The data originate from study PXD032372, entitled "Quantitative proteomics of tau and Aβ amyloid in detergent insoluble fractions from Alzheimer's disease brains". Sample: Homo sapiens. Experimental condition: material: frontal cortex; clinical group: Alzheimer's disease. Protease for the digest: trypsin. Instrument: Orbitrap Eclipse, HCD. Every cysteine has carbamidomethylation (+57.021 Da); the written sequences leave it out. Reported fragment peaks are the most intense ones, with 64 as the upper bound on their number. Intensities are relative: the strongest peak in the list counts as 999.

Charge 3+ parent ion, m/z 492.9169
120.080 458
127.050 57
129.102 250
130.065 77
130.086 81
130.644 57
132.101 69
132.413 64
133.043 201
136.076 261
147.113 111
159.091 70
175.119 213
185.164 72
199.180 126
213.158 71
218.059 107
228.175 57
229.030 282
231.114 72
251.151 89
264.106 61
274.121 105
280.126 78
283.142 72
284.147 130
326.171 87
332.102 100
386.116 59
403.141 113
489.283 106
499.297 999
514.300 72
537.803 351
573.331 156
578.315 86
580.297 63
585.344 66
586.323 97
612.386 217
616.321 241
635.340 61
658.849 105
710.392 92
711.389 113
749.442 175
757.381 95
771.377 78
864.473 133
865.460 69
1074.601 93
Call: CGNAPLDHLPLNR - 99%
Modified residues: only the fixed ones
Theoretical neutral mass: 1475.7303 Da
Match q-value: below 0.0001
Protein match: Aryl hydrocarbon receptor nuclear translocator 2 (ARNT2, Q9HBZ2)
Position in protein: 243-255
Order not fixed by the main ion series: P10-N12
Annotated peaks: {"133.043": "a1", "175.119": "y1", "218.059": "b2", "251.151": "internal HL", "283.142": "internal NAP", "326.171": "internal PLD", "332.102": "b3", "386.116": "b4-NH3", "403.141": "b4", "489.283": "y8^2+", "499.297": "y4", "537.803": "y9^2+", "573.331": "y10^2+", "612.386": "y5", "658.849": "y12^2+", "749.442": "y6", "864.473": "y7", "1074.601": "y9"}